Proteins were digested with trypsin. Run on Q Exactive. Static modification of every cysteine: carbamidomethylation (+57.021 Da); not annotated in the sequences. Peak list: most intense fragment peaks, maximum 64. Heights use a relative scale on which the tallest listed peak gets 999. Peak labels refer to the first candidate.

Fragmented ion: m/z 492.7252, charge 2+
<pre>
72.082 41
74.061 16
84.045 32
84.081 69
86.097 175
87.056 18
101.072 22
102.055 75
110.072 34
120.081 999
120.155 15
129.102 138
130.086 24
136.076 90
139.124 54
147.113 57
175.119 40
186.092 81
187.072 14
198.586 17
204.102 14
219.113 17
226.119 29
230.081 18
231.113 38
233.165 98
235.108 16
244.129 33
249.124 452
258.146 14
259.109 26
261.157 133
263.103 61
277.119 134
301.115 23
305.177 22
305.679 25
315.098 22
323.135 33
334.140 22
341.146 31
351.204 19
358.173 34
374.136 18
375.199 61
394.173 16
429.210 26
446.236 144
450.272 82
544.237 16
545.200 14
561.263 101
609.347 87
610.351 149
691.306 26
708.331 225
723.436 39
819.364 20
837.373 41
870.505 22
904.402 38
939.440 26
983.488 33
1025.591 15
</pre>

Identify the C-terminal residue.
Lysine, written K.

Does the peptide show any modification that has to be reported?
Nope.

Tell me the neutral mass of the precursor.
Result 983.436 Da; calc: (m/z − 1.00728) × 2.

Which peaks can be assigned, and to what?
84.045 → immonium E-18
84.081 → immonium K-17
87.056 → immonium N
102.055 → immonium E
120.081 → immonium F
129.102 → y1-18
130.086 → y1-17
147.113 → y1
187.072 → DA internal
235.108 → FD-28 internal
244.129 → y2-17
249.124 → a2
259.109 → b2-18
261.157 → y2
263.103 → FD internal
277.119 → b2
301.115 → DAN internal
334.140 → FDA internal
358.173 → y3-17
375.199 → y3
429.210 → y4-17
446.236 → y4
544.237 → y5-17
561.263 → y5
691.306 → y6-17
708.331 → y6
819.364 → y7-18
837.373 → y7

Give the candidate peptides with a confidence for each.
FEFDANNK, probability 0.99

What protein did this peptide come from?
Peptidase M16 (FUT82_13050, A0A0B7GR12, Treponema phagedenis), residues 143 to 150.

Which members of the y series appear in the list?
y1, y2, y3, y4, y5, y6 and y7.